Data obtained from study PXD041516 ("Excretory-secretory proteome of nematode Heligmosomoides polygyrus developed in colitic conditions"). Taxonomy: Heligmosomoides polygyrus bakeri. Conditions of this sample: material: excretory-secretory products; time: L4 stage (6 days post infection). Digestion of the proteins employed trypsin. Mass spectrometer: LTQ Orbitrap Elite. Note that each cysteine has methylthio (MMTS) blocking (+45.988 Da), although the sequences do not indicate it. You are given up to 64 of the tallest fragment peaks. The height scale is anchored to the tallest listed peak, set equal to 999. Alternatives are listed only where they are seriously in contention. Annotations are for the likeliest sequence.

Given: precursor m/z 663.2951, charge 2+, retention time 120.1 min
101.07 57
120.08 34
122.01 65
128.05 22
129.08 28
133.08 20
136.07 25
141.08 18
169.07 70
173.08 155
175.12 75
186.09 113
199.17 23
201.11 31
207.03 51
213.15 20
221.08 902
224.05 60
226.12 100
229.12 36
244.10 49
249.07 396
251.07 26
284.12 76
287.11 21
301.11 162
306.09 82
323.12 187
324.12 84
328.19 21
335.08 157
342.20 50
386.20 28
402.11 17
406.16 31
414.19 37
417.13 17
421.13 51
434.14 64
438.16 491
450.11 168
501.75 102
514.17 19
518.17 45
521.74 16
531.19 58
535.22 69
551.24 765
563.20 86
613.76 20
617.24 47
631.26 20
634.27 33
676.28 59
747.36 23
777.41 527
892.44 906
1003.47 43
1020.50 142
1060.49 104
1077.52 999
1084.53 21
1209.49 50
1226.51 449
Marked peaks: 175.12: y1, 324.12: y2, 438.16: y3, 551.24: y4, 777.41: y6, 892.44: y7, 1020.50: y8, 1077.52: y9, 1226.51: y10, 613.76: y10²⁺, 249.07: b2, 306.09: b3, 421.13: y3-NH3, 1003.47: y8-NH3, 501.75: y8-H2O²⁺, 1060.49: y9-NH3, 1209.49: y10-NH3, 417.13: b4-NH3, 221.08: a2, 186.09: int. GQ, 229.12: int. DL, 301.11: int. GQD, 335.08: int. CGQ, 342.20: int. DLL, 450.11: int. CGQD, 101.07: imm(Q)
What it could be:
1) VCGQDLLINCR: very strong
Modified residues: only the fixed ones
Formula: C52H92N16O16S4
Precursor mass error: -0.3 ppm
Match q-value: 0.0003
Protein: SHSP domain-containing protein (HPBE_LOCUS15379, A0A183G281)
Observed mass: 1324.576 Da